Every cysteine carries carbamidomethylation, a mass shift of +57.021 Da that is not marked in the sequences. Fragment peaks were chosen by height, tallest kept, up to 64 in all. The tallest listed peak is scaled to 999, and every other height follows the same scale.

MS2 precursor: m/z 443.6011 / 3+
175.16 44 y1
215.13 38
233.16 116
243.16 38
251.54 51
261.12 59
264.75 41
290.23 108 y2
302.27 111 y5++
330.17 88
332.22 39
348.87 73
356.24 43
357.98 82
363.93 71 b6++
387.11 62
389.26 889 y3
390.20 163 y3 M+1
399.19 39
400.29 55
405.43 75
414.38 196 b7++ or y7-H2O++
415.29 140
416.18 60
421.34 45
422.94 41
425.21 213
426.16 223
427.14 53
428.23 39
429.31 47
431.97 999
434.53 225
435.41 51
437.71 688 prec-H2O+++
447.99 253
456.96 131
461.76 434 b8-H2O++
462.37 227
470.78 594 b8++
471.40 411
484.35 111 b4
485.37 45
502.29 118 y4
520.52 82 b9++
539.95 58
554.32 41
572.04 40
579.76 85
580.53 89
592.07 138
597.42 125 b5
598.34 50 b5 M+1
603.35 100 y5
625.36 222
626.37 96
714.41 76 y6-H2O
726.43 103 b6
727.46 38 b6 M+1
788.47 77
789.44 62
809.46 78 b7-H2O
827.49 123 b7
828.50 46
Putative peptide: KLEILETIVDR, very strong
Modifications: none; Calculated mass: 1327.7711 Da; Mass error: +7.8 ppm; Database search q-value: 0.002; Cleavage: one end was not made by the enzyme

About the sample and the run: Experimental condition: run type: standard; material: synthetic tryptic peptide pool. Note that the data were acquired on Orbitrap Fusion ETD with CID fragmentation. Fragments were measured at unit resolution, so match them within 0.5 m/z. The sample consists of synthetic peptides.